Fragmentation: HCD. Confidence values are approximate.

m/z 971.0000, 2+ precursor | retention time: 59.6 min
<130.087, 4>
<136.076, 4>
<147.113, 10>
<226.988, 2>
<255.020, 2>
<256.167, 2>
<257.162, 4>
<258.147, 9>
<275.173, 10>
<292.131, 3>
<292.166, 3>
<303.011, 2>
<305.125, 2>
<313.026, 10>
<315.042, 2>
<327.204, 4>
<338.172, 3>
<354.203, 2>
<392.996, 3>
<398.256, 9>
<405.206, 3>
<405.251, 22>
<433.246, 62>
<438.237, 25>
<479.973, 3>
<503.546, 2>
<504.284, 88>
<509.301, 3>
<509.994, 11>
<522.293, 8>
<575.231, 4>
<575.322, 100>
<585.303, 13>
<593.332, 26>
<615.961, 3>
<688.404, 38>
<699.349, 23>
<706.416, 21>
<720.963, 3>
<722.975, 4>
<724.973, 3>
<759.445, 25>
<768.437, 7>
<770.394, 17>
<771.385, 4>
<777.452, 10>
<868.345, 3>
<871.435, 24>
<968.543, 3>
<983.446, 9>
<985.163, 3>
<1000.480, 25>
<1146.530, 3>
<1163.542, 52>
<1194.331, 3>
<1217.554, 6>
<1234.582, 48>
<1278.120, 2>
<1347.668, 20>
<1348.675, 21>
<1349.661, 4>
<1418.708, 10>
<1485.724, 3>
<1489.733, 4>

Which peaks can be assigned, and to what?
147.113 y_1+; 275.173 y_2+; 438.237 y_3+; 585.303 y_4+; 699.349 y_5+; 770.394 y_6+; 871.435 y_7+; 1000.480 y_8+; 1163.542 y_9+; 1234.582 y_10+; 1347.668 y_11+; 1418.708 y_12+; 1489.733 y_13+; 130.087 y_1-NH3+; 257.162 y_2-H2O+; 258.147 y_2-NH3+; 983.446 y_8-NH3+; 1146.530 y_9-NH3+; 1217.554 y_10-NH3+; 256.167 int. IAA; 327.204 int. AALA; 136.076 imm(Y); 1348.675 y_11+ 13C

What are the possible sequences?
  APGLIAALAYETANFYQK 90%

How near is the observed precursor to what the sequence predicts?
The deviation from the calculated m/z of 971.0095 is -9.7 ppm.